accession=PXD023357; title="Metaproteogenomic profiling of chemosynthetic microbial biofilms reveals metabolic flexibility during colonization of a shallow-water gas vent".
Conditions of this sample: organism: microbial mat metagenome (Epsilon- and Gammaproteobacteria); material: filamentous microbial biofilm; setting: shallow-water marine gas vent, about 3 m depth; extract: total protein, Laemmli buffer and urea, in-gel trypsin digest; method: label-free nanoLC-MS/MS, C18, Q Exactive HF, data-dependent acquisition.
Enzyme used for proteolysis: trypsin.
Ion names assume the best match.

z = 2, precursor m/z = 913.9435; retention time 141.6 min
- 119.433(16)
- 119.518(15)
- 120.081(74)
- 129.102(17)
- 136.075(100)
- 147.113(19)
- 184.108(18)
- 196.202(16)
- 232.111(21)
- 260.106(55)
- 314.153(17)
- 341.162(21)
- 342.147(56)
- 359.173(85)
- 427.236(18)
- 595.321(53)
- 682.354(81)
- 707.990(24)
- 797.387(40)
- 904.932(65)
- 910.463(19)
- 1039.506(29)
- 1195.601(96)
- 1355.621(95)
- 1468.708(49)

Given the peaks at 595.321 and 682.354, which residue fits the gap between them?
A residue mass of 87.032, that of serine (S), matches the observed gap of 87.033.

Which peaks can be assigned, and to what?
y11 1195.601; y12 1355.621; b3 359.173; y6 682.354; imm F 120.081; prec-H2O++ 904.932; b3-NH3 342.147; b2 260.106; y5 595.321; y13 1468.708; y7 797.387; y9 1039.506; a2 232.111; b3-H2O 341.162; y1 147.113; y8 910.463; y1-H2O 129.102

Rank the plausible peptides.
QMVLC(cam)GVEIDSPFGFK
ID confidence: almost certain
Competing matches: none found

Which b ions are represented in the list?
b2 and b3.

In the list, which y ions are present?
y1, y5, y6, y7, y8, y9, y11, y12 and y13.

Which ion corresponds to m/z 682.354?
The peak at m/z 682.354 comes from y6, that is, the last 6 residues (SPFGFK), charge 1+.